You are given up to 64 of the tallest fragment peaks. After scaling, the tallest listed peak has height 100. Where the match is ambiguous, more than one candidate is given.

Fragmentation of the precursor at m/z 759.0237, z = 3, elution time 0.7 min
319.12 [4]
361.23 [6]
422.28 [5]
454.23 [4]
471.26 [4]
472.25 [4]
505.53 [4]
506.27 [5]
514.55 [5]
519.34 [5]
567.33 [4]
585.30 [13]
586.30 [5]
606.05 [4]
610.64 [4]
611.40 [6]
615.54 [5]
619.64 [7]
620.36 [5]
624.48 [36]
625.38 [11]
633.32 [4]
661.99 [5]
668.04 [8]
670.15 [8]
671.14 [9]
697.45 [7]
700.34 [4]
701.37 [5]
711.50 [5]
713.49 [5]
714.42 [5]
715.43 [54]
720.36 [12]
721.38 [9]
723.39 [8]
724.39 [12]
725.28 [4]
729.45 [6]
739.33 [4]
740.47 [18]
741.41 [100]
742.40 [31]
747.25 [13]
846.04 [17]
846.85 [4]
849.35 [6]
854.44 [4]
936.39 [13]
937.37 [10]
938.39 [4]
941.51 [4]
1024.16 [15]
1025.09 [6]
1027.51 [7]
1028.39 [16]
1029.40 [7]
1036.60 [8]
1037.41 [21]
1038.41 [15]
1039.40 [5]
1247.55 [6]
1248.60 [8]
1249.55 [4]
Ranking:
#1 VENKNPGN[Deamidated]SSPITSESNSIDGK | 0.90
Calculated monoisotopic mass: 2274.0612 Da
Error: -5.2 ppm
Intensity explained: 35%
Backbone bonds with an ion: 14 of 21
Observed mass: 2274.049 Da
Identified fragments:
y12²⁺ 624.48
y10 1037.41
y17²⁺ 846.04
b10 1028.39
y20²⁺ 1024.16
y10+i 1038.41
b5 585.30
y9 936.39
y7 720.36
b20²⁺ 1036.60
y13²⁺ 668.04
b10+i 1029.40
y8 849.35
y12 1247.55
b5+i 586.30
y14²⁺ 711.50
b4 471.26
b9 941.51
b7 739.33
y6 633.32
y3 319.12
b8 854.44
b4-NH3 454.23

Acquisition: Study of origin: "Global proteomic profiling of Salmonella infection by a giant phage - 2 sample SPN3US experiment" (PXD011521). Enzyme used for proteolysis: trypsin. The mass spectrometer used for acquisition was LTQ Orbitrap Velos. MS2 resolution: low (0.5 m/z tolerance).